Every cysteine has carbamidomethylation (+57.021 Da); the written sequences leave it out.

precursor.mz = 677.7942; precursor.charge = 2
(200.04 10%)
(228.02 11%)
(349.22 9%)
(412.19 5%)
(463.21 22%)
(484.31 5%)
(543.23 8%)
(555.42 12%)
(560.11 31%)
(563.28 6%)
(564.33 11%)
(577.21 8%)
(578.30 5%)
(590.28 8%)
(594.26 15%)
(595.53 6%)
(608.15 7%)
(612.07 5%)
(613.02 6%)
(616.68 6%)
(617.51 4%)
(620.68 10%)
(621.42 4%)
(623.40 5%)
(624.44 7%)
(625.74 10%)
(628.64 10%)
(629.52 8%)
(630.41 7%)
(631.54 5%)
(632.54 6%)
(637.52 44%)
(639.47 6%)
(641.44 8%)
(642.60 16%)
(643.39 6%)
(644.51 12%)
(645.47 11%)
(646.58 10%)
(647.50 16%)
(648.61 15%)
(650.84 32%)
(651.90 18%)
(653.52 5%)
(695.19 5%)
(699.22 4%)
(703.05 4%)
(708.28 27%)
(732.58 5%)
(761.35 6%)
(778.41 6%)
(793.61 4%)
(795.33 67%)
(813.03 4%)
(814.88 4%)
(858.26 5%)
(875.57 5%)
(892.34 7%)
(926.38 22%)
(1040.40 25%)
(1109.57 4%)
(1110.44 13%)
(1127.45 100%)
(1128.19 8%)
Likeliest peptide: NISNMSNMNSSR
Confidence: 99%
Monoisotopic mass: 1353.5765 Da | Intensity explained: 52% | Observed mass: 1353.574 Da | Residues the ladder does not order: S10-R12
Assignments: 1127.45: y10, 795.33: y7, 560.11: b5, 708.28: y6, 1040.40: y9, 926.38: y8, 463.21: y4, 594.26: y5, 1110.44: y10-17, 555.42: y10-18(2+), 228.02: b2, 564.33: y10(2+), 200.04: a2, 620.68: y11(2+), 349.22: y3, 543.23: b5-17, 577.21: y5-17, 892.34: b8, 761.35: b7, 412.19: b4-17

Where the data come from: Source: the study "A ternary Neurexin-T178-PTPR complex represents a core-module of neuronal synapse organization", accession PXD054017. Species in the dataset: Mus musculus and Rattus norvegicus. The sample: material: brain membrane fraction; treatment: affinity purification with anti-NRX1A; method: Orbitrap Elite, CID top10. The proteins had been digested by trypsin. Fragmentation | CID. Fragments were measured at unit resolution, so match them within 0.5 m/z.